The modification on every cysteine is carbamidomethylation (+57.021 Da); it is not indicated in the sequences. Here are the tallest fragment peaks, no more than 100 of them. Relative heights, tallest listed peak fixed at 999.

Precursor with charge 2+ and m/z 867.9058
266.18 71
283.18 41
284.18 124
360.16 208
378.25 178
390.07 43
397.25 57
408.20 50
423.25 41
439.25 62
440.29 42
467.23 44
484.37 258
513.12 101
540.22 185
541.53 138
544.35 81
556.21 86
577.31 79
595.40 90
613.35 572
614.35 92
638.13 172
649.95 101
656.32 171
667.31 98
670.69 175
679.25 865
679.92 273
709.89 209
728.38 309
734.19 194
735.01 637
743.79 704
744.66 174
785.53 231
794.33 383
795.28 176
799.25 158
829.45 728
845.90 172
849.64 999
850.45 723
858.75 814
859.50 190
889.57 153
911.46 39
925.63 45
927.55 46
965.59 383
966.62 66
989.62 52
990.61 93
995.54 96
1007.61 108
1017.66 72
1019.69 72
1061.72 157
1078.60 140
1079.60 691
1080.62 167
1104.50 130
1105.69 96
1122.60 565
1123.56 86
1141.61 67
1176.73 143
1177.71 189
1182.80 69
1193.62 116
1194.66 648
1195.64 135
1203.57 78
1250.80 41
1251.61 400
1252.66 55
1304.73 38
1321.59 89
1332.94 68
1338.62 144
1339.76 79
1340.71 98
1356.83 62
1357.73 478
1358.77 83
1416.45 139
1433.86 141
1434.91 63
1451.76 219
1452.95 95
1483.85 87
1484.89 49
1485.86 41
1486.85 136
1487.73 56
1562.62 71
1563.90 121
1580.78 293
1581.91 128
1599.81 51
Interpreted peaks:
ion	m/z
y2+ +EK(+8)	284.18
y3+ +I	397.25
y4+ +S	484.37
y5+ +E	613.35
y6+ +D	728.38
y7+ +T	829.45
y8+ +K(+8)	965.59
y9+ +N	1079.60
y10+ +D	1194.66
y11+ +Y	1357.73
y11++	679.25
y12+ +E	1486.85
y12++	743.79
y13++ +T	794.33
b3+ +FTE	378.25
b5+ +YD	656.32
b8+ +NK(+8)T	1007.61
b9+ +D	1122.60
b10+ +E	1251.61
b11+ +S	1338.62
b12+ +I	1451.76
b13+ +E	1580.78
y2-H2O+	266.18
y5-H2O+	595.40
y11-NH3+	1340.71
b3-H2O+	360.16
b8-H2O+	989.62
b9-H2O+	1104.50
b11-NH3+	1321.59
b13-H2O+	1562.62
precursor-H2O++	858.75
y5+ isotope	614.35
y8+ isotope	966.62
y9+ isotope	1080.62
b9-H2O+ isotope	1105.69
b9+ isotope	1123.56
y10+ isotope	1195.64
b10+ isotope	1252.66
y11+ isotope	1358.77
b12+ isotope	1452.95
y12+ isotope	1487.73
b13+ isotope	1581.91
Assignment: FTEYDNK(+8)TDESIEK(+8) - 0.99
Modified residues: a heavy SILAC label on K7 and a heavy SILAC label on K14
Elemental formula: C62[13C]12H111N13[15N]4O30
Error: +0.2 ppm
Matched intensity: 57%
From protein: Uncharacterized protein (NWMN_1645, A0A0H3K8U0)
Precursor neutral mass: 1733.797 Da
Stretches of unproven order: none

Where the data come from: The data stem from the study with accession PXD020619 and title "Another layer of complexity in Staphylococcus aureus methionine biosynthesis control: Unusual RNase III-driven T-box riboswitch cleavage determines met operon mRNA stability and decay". Sample: Staphylococcus aureus subsp. aureus str. Newman. Experimental condition: strain: Newman; material: cells; medium: chemically defined medium without methionine; treatment: methionine addition after methionine deprivation; dose: 10 mM methionine. enzyme=trypsin. Expect fragment mass errors of up to 0.5 m/z.